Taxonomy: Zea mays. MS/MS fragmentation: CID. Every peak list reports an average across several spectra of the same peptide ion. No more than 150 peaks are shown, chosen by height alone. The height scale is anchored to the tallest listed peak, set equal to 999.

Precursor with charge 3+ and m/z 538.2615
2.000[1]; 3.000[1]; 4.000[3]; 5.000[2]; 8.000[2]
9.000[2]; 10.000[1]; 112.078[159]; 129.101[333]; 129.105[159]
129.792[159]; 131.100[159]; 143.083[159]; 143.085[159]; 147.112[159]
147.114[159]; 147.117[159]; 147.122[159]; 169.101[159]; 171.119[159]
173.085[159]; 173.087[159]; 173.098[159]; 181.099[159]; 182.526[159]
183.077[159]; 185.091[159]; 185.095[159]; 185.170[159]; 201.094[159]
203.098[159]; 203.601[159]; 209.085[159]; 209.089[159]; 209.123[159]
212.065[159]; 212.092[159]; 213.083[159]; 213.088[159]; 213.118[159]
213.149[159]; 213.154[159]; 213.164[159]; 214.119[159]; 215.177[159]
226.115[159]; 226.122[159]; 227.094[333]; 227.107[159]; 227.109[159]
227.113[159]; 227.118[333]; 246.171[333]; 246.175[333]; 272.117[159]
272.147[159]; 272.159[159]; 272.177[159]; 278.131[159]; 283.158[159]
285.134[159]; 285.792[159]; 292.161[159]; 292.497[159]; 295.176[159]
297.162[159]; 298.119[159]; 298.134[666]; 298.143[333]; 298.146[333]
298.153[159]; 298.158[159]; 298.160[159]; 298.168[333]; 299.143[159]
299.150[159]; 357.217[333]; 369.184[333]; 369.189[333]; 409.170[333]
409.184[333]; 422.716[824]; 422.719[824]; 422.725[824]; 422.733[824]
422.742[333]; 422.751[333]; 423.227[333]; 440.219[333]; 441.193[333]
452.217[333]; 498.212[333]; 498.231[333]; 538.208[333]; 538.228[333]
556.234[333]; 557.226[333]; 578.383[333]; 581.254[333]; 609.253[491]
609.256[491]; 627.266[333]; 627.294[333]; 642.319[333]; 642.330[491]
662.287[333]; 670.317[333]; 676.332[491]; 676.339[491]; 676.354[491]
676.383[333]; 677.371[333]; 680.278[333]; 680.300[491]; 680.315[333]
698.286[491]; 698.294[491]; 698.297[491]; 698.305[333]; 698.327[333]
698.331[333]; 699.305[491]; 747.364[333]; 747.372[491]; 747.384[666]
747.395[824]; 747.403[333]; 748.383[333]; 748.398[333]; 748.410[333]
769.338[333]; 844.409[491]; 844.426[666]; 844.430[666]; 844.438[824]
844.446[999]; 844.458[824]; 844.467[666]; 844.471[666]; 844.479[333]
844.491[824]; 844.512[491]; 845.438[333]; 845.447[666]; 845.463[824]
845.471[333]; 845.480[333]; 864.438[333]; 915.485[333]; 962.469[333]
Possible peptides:
  EAEPEAAAPAAETEVK (99%)
Modifications: none; Formula: C68H109N17O28; Backbone bonds with an ion: 10 of 15; Order taken from the database: E1-A2, P4-E5, A11-E14
Fragment ions:
422.725  y8^2
844.438  y8
747.384  y7
609.253  b6-H2O
642.330  y13^2
676.354  y6
698.297  b7
129.101  y1-H2O
246.175  y2
298.143  internal-AEP
357.217  y3-H2O
369.184  internal-PEAA
409.170  b4-H2O
440.219  internal-PEAAA
556.234  b5
627.266  b6
680.278  b7-H2O
698.331  y14-NH3^2
748.383  y7+i
769.338  b8
915.485  y9
147.112  y1
173.087  a2
183.077  b2-H2O
201.094  b2
214.119  internal-AAA